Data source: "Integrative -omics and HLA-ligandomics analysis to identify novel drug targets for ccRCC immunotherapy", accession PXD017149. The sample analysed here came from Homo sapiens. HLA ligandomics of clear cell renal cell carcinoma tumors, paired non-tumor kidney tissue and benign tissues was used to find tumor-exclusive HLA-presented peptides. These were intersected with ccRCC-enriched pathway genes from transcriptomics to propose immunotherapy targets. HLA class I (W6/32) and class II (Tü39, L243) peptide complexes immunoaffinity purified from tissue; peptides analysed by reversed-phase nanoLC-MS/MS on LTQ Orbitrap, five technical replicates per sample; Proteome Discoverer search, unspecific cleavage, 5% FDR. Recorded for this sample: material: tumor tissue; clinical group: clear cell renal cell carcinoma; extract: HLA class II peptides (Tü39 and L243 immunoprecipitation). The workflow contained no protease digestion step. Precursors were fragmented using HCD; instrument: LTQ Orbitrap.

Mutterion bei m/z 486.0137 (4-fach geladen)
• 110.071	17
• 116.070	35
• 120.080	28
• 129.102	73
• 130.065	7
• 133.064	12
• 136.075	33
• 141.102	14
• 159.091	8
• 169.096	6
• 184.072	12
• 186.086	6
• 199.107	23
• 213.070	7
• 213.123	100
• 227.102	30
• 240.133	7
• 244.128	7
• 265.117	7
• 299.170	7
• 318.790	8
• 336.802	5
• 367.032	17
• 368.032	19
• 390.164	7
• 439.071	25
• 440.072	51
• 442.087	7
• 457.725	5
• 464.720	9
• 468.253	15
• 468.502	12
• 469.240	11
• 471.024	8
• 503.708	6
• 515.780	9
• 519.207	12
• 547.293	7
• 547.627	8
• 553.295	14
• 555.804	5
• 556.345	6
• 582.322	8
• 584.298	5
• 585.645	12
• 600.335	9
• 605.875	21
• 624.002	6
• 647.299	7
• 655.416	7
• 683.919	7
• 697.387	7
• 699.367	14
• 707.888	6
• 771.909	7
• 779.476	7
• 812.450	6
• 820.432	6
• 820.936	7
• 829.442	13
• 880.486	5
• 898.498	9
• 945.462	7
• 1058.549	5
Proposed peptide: APEYEKIANILKDKDPP [good]
Matched intensity: 32%
From protein: Protein disulfide-isomerase A4 (PDIA4, P13667)
Location: 98-114
Protein's organism: Homo sapiens
Annotation: 116.070 is y1+, 136.075 is Y immonium, 141.102 is a2+, 169.096 is b2+, 213.123 is y2+, 299.170 is int IAN, 390.164 is int PEY, 468.253 is y16++++, 468.502 is y16++++ M+1, 519.207 is int PEYE, 547.293 is y10-NH3++, 555.804 is y10++, 624.002 is y16+++, 647.299 is int PEYEK, 699.367 is y6+, 812.450 is y7+